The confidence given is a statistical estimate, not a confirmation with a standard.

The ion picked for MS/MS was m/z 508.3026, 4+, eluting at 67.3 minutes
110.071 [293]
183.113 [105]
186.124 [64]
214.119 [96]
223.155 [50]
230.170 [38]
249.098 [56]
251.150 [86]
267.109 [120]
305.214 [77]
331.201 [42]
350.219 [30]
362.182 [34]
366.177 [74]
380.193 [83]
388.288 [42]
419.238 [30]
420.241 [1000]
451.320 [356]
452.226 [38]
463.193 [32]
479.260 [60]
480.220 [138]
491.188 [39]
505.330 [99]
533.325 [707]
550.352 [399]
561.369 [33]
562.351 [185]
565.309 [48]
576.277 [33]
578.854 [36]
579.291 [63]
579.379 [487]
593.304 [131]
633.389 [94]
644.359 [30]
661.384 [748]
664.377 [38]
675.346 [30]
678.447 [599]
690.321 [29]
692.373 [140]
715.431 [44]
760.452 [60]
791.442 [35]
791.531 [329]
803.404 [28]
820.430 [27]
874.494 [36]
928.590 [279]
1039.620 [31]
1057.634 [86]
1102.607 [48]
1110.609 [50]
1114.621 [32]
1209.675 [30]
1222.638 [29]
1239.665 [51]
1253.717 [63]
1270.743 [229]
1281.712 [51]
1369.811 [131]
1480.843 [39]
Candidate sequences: {"[TMTpro]-DLQVNVEHLVQK[TMTpro]": "99%"}
Precursor error: -0.2 ppm | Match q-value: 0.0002 | Source protein: ATP-dependent 6-phosphofructokinase, muscle type (Pfkm, P47858) | Residues: 604-615 | Taxon: Rattus norvegicus | Observed mass: 2029.181 Da | Order not fixed by the main ion series: none
Ion assignments: imm(H) (110.071), internal VN-CO (186.124), internal VN (214.119), internal HL-CO (223.155), internal EH-H2O (249.098), internal HL (251.150), internal EH (267.109), cleaved tag (305.214), internal HLV (350.219), internal EHL-H2O (362.182), internal VEH (366.177), internal EHL (380.193), b1 (420.241), y1 (451.320), internal VEHL (479.260), internal NVEH (480.220), a2 (505.330), b2 (533.325), y2-H2O (561.369), y2-NH3 (562.351), y7++ (578.854), y2 (579.379), a3 (633.389), b3-NH3 (644.359), b3 (661.384), y3 (678.447), b4 (760.452), y4 (791.531), b5 (874.494), y5 (928.590), y6-H2O (1039.620), y6 (1057.634), b7 (1102.607), b8-NH3 (1222.638), b8 (1239.665), y8-NH3 (1253.717), y8 (1270.743), y9 (1369.811), y10-NH3 (1480.843)

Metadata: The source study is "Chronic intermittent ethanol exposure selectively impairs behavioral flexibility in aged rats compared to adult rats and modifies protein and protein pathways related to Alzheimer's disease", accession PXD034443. The sample was taken from Rattus norvegicus. Sample details: material: hippocampus; time: aged (70 weeks old at start); tmt mix: ethanol gavage and water gavage rats; fraction: 4. Proteins were digested with trypsin. Spectra from Q Exactive HF.